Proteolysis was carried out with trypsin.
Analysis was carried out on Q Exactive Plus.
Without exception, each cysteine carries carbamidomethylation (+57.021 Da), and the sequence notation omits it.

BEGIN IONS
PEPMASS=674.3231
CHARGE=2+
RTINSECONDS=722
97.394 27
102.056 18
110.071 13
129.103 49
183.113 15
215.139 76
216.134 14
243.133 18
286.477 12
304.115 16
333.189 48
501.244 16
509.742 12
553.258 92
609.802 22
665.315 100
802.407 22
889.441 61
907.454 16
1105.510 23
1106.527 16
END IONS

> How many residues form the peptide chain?
It has 12 residues.

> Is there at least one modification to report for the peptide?
No reportable modification.

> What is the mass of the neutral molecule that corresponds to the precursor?
By the relation M = (m/z − 1.00728) × 2, M is 1346.632 Da.

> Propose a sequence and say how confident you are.
EISESKPEDASR
Probability: 99%

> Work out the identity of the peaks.
102.056 → a1
215.139 → a2
216.134 → internal-SK
243.133 → b2
304.115 → internal-SES
333.189 → y3
509.742 → y9(2+)
553.258 → y10(2+)
609.802 → y11(2+)
665.315 → precursor-H2O(2+)
802.407 → y7
889.441 → y8
1105.510 → y10

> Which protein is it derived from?
Microtubule-associated protein futsch (NEZAVI_LOCUS12962, A0A9P0MW33), residues 758 to 769.

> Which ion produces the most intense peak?
You are looking at precursor-H2O(2+) at m/z 665.315, which corresponds to the whole peptide after loss of water.

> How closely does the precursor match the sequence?
The calculated m/z comes out at 674.3230, for an error of +0.2 ppm.